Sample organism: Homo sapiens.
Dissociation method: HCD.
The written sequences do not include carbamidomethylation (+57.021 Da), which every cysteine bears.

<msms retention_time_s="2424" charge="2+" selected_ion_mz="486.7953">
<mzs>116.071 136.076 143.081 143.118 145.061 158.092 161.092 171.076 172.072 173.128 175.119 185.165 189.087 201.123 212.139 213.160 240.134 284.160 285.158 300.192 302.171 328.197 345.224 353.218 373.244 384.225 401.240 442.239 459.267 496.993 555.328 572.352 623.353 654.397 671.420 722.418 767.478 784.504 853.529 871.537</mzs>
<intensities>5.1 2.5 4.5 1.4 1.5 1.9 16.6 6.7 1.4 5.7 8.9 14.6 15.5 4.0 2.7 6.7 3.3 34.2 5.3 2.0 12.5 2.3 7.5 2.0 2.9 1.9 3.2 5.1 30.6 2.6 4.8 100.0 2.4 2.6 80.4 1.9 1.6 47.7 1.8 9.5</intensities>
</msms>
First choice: TSLVLNGIR, probability 99%
Elemental formula: C42H77N13O13
Calculated mass: 971.5764 Da
Mass error: -0.3 ppm
Cleavages seen: 7 of 8
From protein: Zona pellucida-like domain-containing protein 1 (ZPLD1, Q8TCW7)
Location: 402-410
Protein's organism: Homo sapiens
Order not shown by the fragments: G7-I8
Annotated peaks: 158.09 y1-NH3, 161.09 a2, 171.08 b2-H2O, 172.07 internal NG, 173.13 internal SL-CO, 175.12 y1, 185.17 internal LV-CO, 189.09 b2, 201.12 internal SL, 213.16 internal LV, 284.16 b3-H2O, 285.16 internal LNG, 300.19 internal SLV, 302.17 b3, 328.20 y3-NH3, 345.22 y3, 373.24 a4, 384.23 internal VLNG, 401.24 b4, 442.24 y4-NH3, 459.27 y4, 555.33 y5-NH3, 572.35 y5, 654.40 y6-NH3, 671.42 y6, 767.48 y7-NH3, 784.50 y7, 853.53 y8-H2O, 871.54 y8